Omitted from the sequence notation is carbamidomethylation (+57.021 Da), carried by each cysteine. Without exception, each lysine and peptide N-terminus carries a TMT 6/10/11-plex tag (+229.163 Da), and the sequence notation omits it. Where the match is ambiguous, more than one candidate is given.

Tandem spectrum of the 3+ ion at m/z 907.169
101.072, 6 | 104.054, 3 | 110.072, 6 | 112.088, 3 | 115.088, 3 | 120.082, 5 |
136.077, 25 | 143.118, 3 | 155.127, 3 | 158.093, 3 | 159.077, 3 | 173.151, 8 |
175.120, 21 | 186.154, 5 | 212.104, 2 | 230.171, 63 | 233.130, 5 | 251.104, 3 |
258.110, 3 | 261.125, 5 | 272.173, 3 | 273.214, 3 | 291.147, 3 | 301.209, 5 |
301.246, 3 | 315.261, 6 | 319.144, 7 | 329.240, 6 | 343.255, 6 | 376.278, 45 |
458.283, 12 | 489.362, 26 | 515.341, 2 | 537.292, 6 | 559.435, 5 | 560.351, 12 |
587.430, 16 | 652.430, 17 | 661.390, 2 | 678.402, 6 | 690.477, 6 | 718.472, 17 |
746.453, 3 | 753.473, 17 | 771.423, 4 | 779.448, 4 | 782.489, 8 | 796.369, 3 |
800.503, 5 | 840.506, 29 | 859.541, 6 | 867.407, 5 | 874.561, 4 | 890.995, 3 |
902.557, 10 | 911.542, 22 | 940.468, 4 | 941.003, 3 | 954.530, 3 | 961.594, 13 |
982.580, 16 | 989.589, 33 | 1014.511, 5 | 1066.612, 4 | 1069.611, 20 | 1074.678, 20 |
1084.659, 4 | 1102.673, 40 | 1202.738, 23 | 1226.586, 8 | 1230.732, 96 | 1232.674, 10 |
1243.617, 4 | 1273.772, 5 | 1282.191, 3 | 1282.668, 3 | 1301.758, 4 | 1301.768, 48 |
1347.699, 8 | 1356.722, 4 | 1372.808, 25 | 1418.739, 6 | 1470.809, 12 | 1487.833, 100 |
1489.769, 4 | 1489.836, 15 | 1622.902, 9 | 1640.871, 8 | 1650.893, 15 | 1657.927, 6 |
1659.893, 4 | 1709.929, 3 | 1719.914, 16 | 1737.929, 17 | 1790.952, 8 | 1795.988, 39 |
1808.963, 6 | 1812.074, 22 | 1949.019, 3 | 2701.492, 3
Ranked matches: {"KMPSSLQAADYSAASTYLK": "99%"}
Modified residues: only the fixed ones
Chemical formula: C113[13C]12H202N25[15N]3O36S
Explained intensity: 72%
From protein: ABC transporter substrate-binding protein (H16_A3660, Q0K5K4)
Protein positions: 300-318
Protein's organism: Cupriavidus necator
Assignments: imm Q (101.07), imm M (104.05), imm Y (136.08), internal SA (159.08), cleaved tag (230.17), internal YS (251.10), internal AAD (258.11), y1 (376.28), y2 (489.36), a1 (559.44), b1 (587.43), y3 (652.43), a2 (690.48), b2 (718.47), y4 (753.47), y5 (840.51), a4 (874.56), b4 (902.56), y6 (911.54), a5 (961.59), y7 (982.58), b5 (989.59), y8 (1069.61), a6 (1074.68), b6-H2O (1084.66), b6 (1102.67), a7 (1202.74), b7 (1230.73), y9 (1232.67), a8 (1273.77), b8 (1301.77), y10 (1347.70), b9 (1372.81), y11 (1418.74), b10-NH3 (1470.81), b10 (1487.83), y12 (1489.77), a11 (1622.90), b11 (1650.89), a12 (1709.93), b12-H2O (1719.91), b12 (1737.93), b13-H2O (1790.95), b13 (1808.96), b15-H2O (1949.02)

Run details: The sample under study is from Cupriavidus necator H16. Sample conditions: strain: H16; material: cells. Enzyme: trypsin. The measurements were made on Q Exactive. Processing: isotope clusters collapsed and converted to charge 1; other peaks left as measured.